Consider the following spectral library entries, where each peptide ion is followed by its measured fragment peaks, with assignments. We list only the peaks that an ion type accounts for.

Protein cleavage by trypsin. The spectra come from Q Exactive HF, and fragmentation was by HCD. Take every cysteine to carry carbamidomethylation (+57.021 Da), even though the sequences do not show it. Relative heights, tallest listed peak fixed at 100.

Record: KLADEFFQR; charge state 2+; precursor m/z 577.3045
[101.07,6] <Q immonium>
[120.08,40] <F immonium>
[158.09,6] <y1-NH3>
[175.12,31] <y1>
[224.18,6] <b2-H2O>
[242.19,9] <b2>
[726.35,35] <y5>
[841.38,22] <y6>
[912.42,100] <y7>
[1025.50,56] <y8>
Assignment confidence: high, 99%

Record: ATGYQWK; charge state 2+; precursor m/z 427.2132
[101.07,38] <Q immonium>
[129.10,63] <y1-H2O>
[130.09,23] <y1-NH3>
[136.08,72] <Y immonium>
[145.10,88] <a2>
[147.11,39] <y1>
[155.08,32] <b2-H2O>
[159.09,17] <W immonium>
[173.09,61] <b2>
[212.10,12] <b3-H2O>
[333.19,61] <y2>
[349.15,31] <internal-GYQ>
[391.70,7] <y6++>
[418.21,6] <precursor-H2O++>
[443.24,19] <y3-H2O>
[444.22,27] <y3-NH3>
[461.25,16] <y3>
[535.23,11] <internal-GYQW>
[624.31,19] <y4>
[681.33,100] <y5>
[782.38,30] <y6>
Assignment confidence: high, 99%

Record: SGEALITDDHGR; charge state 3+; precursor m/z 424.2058
[102.06,41] <E immonium>
[110.07,10] <H immonium>
[117.07,44] <a2>
[145.06,59] <b2>
[157.13,67] <internal-AL-CO>
[159.08,10] <internal-GE-CO>
[173.09,9] <internal-EA-CO>
[175.12,17] <y1>
[183.08,5] <internal-EA-H2O>
[185.10,8] <y3++>
[185.13,27] <internal-AL>
[187.07,28] <internal-GE>
[187.14,40] <internal-IT-CO>
[199.18,37] <internal-LI-CO>
[201.09,22] <internal-EA>
[215.14,16] <internal-IT>
[227.18,9] <internal-LI>
[232.14,12] <y2>
[242.62,11] <y4++>
[256.09,7] <b3-H2O>
[258.11,23] <internal-GEA>
[274.10,31] <b3>
[296.16,5] <internal-EAL-H2O>
[300.13,10] <y5++>
[314.17,7] <internal-EAL>
[341.65,5] <y6-H2O++>
[345.14,9] <b4>
[350.65,44] <y6++>
[369.20,53] <y3>
[371.19,5] <internal-GEAL>
[407.19,38] <y7++>
[458.22,5] <b5>
[463.74,11] <y8++>
[484.23,25] <y4>
[499.26,10] <y9++>
[599.25,28] <y5>
[683.28,5] <y6-NH3>
[700.30,100] <y6>
[813.38,42] <y7>
[926.46,6] <y8>
Assignment confidence: high, 99%